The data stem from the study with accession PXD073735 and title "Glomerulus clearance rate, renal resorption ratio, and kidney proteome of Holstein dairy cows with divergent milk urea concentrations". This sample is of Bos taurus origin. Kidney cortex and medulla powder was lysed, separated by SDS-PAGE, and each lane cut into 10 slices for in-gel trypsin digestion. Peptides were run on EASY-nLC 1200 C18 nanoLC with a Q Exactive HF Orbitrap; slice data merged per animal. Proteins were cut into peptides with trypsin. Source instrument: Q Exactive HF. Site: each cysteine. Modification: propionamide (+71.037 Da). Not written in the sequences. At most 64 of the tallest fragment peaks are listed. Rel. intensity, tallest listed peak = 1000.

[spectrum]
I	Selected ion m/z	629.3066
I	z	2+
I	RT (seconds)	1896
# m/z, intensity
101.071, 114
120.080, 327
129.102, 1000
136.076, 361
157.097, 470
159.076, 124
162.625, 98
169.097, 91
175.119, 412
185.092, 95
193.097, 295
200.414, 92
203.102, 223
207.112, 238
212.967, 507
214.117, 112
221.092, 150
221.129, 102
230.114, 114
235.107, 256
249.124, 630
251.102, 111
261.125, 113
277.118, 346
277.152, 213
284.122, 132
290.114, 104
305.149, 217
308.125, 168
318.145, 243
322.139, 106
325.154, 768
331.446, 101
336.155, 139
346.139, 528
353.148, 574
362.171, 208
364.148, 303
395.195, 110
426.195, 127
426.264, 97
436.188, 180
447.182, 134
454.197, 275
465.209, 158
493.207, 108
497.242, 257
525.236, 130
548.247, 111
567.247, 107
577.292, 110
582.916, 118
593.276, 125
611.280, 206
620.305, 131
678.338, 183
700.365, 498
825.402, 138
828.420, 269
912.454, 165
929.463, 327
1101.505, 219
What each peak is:
y1	175.119
y6	700.365
y7	828.420
y8	929.463
y10	1101.505
b2	157.097
b3	214.117
y8-NH3	912.454
b7-H2O	611.280
a2	129.102
precursor-H2O^2	620.305
internal QAPE	426.195
imm Q	101.071
Call: GVGDTQAPEIDR (0.99)
Modified residues: none; Monoisotopic mass: 1256.5997 Da; Precursor mass error: -0.8 ppm; Share of listed intensity explained: 28%; Bonds covered: 6 of 11; From protein: Aminopeptidase N (ANPEP, P79098); Protein positions: 138-149; Species: Bos taurus; Order taken from the database: G1-V2, A7-D11